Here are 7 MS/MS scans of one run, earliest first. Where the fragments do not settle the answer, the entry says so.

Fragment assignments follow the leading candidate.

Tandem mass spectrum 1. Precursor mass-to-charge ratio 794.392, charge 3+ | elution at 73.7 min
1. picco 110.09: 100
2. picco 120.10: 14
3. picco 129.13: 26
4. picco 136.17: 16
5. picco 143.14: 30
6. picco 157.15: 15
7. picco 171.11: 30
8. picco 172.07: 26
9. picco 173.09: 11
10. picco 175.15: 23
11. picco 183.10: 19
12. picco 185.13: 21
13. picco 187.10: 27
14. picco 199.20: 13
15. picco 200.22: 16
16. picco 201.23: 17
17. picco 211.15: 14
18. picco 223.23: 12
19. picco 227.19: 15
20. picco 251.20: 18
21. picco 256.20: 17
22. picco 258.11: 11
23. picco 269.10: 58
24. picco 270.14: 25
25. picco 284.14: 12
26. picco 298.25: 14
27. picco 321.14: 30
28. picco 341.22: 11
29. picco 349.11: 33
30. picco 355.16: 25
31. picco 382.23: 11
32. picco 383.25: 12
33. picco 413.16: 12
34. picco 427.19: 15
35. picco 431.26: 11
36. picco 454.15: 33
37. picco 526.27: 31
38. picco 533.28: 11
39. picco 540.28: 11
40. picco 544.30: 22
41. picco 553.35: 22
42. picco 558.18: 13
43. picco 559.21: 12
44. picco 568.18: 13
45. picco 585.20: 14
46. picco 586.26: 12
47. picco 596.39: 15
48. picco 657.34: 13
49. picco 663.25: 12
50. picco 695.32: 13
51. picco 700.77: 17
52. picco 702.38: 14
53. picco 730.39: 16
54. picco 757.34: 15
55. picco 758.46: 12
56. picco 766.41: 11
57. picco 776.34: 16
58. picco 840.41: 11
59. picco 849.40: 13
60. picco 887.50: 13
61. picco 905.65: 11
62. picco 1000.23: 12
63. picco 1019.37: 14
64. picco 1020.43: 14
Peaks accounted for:
* 269.10 = y2
* 382.23 = y3
* 349.11 = b4
* 175.15 = b4^2
* 702.38 = b14^2
* 840.41 = b16^2
* 1000.23 = b19^2
* 251.20 = y2-H2O
* 110.09 = H immonium
* 120.10 = F immonium
* 136.17 = Y immonium
Possible peptides:
1) GPGHPLYM[+15.9949]TGPAAHIYDGFIHL selected as M+1 (80%)
Neutral mass: 2380.154 Da (M+1 peak)

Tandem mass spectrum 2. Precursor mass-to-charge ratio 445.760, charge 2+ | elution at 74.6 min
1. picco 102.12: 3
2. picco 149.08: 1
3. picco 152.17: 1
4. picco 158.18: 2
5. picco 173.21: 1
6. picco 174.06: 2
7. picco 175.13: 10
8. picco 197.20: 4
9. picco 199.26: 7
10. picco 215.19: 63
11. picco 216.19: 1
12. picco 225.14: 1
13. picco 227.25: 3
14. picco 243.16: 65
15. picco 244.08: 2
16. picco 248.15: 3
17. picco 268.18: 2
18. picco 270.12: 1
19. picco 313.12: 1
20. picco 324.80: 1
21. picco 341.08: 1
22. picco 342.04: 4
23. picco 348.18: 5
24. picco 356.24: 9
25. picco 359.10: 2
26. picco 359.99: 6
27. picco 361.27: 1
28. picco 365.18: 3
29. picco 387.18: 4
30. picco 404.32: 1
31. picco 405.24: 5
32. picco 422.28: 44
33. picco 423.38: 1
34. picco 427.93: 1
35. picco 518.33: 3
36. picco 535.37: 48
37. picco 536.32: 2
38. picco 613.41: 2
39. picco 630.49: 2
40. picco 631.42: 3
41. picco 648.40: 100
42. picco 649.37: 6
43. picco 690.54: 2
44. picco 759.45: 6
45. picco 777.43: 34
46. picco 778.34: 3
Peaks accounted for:
* 175.13 = y1
* 365.18 = y2
* 422.28 = y3
* 535.37 = y4
* 648.40 = y5
* 777.43 = y6
* 243.16 = b2
* 356.24 = b3
* 348.18 = y2-NH3
* 405.24 = y3-NH3
* 518.33 = y4-NH3
* 631.42 = y5-NH3
* 759.45 = y6-H2O
* 215.19 = a2
* 423.38 = y3 M+1
* 536.32 = y4 M+1
* 649.37 = y5 M+1
* 778.34 = y6 M+1
Possible peptides:
1) LELLGW[+3.9949]R (90%)
Explained intensity: 86%
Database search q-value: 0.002
Neutral mass: 889.505 Da

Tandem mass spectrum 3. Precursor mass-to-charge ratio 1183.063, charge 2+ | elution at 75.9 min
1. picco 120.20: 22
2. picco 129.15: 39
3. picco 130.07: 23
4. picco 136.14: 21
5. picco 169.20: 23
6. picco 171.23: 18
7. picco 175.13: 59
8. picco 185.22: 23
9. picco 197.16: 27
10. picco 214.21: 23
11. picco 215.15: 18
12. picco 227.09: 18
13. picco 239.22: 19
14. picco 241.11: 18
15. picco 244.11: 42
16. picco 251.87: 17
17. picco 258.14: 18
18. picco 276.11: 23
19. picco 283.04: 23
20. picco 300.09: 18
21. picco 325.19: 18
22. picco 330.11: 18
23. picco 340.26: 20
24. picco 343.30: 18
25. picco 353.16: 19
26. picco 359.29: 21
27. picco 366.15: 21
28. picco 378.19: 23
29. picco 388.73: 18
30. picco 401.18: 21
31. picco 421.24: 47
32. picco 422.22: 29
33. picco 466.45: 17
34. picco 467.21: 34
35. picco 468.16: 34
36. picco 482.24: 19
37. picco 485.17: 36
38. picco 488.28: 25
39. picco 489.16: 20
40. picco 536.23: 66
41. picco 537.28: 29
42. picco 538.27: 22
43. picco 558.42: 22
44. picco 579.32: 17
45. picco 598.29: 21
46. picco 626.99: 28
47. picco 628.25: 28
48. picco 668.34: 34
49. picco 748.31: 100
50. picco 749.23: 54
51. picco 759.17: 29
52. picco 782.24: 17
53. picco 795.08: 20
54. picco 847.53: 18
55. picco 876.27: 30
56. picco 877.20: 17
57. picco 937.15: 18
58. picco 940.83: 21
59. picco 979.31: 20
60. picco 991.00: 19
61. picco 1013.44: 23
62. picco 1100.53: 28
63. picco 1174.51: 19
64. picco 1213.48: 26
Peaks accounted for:
* 175.13 = y1
* 421.24 = y3
* 536.23 = y4
* 748.31 = y6
* 876.27 = y7
* 1013.44 = y8
* 1100.53 = y9
* 1213.48 = y10
* 795.08 = y13^2
* 485.17 = b5
* 353.16 = b4-NH3
* 467.21 = b5-H2O
* 468.16 = b5-NH3
* 628.25 = b6-NH3
* 759.17 = b7-NH3
* 214.21 = a2
* 537.28 = y4 M+1
* 749.23 = y6 M+1
* 877.20 = y7 M+1
Possible peptides:
1) QLGADC[+57.0215]MFLDISHKPDDFVR selected as M+1 (99%)
Explained intensity: 42%
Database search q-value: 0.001
Neutral mass: 2364.111 Da (M+1 peak)

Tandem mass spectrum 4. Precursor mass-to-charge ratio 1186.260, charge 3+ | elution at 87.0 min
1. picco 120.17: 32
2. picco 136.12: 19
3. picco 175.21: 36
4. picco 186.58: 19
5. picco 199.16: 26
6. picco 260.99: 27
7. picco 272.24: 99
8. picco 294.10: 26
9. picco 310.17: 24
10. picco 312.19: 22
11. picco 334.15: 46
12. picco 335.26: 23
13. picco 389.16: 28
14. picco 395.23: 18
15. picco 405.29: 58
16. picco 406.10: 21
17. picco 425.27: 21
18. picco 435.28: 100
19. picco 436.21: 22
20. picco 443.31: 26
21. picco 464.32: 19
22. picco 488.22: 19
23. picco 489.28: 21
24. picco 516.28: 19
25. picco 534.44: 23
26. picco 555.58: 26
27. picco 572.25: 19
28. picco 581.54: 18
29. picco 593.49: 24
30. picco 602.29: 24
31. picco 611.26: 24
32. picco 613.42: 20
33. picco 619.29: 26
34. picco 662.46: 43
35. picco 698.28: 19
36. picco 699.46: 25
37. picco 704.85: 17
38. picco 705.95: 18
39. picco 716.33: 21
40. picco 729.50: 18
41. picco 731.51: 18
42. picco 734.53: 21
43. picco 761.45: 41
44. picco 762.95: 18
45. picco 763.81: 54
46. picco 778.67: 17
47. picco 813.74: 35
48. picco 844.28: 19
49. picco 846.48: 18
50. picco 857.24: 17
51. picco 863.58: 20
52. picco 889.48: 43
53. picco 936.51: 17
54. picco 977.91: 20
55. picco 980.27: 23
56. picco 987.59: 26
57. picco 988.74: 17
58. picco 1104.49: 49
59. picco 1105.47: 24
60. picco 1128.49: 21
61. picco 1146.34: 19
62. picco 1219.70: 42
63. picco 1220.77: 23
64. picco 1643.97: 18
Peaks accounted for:
* 175.21 = y1
* 272.24 = y2
* 435.28 = y3
* 534.44 = y4
* 662.46 = y5
* 761.45 = y6
* 889.48 = y7
* 1104.49 = y9
* 1219.70 = y10
* 1643.97 = y14
* 980.27 = y26^3
* 334.15 = b3
* 405.29 = b4
* 619.29 = b6
* 1128.49 = b10
* 613.42 = b11^2
* 763.81 = b14^2
* 813.74 = b15^2
* 516.28 = y4-H2O
* 120.17 = F immonium
* 136.12 = Y immonium
* 406.10 = b4 M+1
* 436.21 = y3 M+1
* 1105.47 = y9 M+1
* 1220.77 = y10 M+1
Possible peptides:
1) ADFAITVEH[+57.0215]SPSNVTDATPTLLDTNQVQVYPR (70%)
2) ADFAITVE[+57.0215]HSPSNVTDATPTLLDTNQVQVYPR (5%)
The doubt is over which residue is modified.
Neutral mass: 3555.758 Da

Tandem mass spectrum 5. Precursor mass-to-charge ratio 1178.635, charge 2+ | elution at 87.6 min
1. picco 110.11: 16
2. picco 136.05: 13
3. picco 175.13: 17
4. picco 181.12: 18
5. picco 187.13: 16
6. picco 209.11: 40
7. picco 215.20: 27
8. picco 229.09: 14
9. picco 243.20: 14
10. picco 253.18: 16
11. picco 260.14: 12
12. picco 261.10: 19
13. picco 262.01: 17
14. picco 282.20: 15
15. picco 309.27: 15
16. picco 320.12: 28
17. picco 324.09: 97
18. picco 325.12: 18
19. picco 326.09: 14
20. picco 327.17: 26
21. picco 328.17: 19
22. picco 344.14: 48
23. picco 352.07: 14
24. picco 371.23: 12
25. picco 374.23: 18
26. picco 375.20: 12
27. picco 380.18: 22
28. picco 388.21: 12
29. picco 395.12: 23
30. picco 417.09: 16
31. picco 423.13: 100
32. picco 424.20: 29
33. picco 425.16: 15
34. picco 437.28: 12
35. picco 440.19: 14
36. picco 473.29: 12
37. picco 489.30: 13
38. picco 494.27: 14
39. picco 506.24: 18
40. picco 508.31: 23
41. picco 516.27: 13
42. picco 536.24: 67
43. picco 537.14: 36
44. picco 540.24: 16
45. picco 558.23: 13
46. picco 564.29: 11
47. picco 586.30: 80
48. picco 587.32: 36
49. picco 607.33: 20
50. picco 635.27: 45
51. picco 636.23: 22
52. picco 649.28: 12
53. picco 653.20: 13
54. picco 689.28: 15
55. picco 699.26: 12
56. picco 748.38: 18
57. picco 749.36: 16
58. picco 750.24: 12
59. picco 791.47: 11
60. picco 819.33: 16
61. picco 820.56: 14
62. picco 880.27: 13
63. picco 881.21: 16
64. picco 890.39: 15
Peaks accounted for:
* 260.14 = y2
* 388.21 = y3
* 489.30 = y4
* 586.30 = y5
* 699.26 = y6
* 209.11 = b2
* 324.09 = b3
* 423.13 = b4
* 536.24 = b5
* 635.27 = b6
* 748.38 = b7
* 819.33 = b8
* 890.39 = b9
* 181.12 = a2
* 395.12 = a4
* 508.31 = a5
* 607.33 = a6
* 791.47 = a8
* 110.11 = H immonium
* 136.05 = Y immonium
* 424.20 = b4 M+1
* 587.32 = y5 M+1
* 636.23 = b6 M+1
Possible peptides:
1) AHDVIVIAAPMYNFNIPTQLK selected as M+1 (99%)
Explained intensity: 51%
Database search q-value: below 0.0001
Neutral mass: 2355.255 Da (M+1 peak)

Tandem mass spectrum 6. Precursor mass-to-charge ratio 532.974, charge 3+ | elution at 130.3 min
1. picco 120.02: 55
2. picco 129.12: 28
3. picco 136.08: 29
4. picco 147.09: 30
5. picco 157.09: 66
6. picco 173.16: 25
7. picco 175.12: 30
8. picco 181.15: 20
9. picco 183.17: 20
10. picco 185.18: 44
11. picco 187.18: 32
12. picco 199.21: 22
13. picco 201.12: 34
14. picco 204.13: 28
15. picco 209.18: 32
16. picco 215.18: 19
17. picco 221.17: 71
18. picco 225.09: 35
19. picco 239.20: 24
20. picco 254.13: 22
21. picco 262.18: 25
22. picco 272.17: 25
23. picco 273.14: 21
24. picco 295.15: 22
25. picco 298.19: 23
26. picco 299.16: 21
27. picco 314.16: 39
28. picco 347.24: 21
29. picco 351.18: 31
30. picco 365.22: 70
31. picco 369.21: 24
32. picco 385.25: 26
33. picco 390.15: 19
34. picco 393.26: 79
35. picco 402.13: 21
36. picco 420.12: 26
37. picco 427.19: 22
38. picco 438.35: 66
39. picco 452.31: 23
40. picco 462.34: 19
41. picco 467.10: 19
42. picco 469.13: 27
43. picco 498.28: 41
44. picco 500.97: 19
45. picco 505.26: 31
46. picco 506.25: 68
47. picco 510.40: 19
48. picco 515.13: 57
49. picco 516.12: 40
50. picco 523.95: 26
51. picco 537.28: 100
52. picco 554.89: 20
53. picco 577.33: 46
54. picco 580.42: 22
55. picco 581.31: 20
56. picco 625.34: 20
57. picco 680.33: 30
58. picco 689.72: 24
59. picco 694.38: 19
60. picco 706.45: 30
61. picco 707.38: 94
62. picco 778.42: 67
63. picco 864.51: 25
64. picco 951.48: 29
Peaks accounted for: none made
Possible peptides: unknown
Neutral mass: 1595.900 Da

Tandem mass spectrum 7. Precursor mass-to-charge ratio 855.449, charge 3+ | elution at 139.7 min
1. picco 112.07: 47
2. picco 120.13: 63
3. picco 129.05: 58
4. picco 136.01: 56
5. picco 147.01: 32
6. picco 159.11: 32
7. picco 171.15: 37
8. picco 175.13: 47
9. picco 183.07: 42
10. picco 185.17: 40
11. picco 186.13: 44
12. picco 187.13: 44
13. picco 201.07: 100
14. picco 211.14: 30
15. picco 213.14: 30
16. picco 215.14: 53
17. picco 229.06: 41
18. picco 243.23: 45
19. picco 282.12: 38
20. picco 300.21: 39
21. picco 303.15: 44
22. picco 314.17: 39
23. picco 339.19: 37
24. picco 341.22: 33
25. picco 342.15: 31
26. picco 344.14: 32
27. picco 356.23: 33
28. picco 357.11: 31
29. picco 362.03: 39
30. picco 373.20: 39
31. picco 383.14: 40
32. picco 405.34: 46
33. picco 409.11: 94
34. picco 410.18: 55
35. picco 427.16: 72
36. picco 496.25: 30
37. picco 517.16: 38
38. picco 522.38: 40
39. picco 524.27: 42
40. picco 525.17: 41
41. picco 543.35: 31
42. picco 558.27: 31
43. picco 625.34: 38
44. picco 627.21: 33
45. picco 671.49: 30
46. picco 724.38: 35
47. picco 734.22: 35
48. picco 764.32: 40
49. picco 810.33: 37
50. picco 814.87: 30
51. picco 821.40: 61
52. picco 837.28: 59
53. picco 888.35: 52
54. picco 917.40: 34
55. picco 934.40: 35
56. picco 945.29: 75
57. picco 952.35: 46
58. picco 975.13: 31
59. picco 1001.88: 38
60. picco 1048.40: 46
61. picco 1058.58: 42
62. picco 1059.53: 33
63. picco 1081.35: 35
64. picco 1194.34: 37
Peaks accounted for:
* 175.13 = y1
* 303.15 = y2
* 814.87 = y14^2
* 888.35 = y15^2
* 1001.88 = y17^2
* 201.07 = b2
* 300.21 = b3
* 120.13 = F immonium
Possible peptides:
1) LSVFDNLM[+15.9949]AVLQIRDDLTAEQR selected as M+1 (50%)
Neutral mass: 2563.325 Da (M+1 peak)

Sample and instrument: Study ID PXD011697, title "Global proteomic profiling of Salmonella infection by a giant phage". Sample: Salmonella phage SPN3US. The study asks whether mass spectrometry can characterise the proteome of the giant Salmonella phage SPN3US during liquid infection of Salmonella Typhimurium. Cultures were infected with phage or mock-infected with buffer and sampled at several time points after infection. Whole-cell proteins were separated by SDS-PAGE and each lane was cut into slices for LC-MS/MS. Experimental condition: material: cells; medium: M9CA medium with glucose. The digesting enzyme was trypsin. MS used: Orbitrap Fusion Lumos. Expect fragment mass errors of up to 0.5 m/z.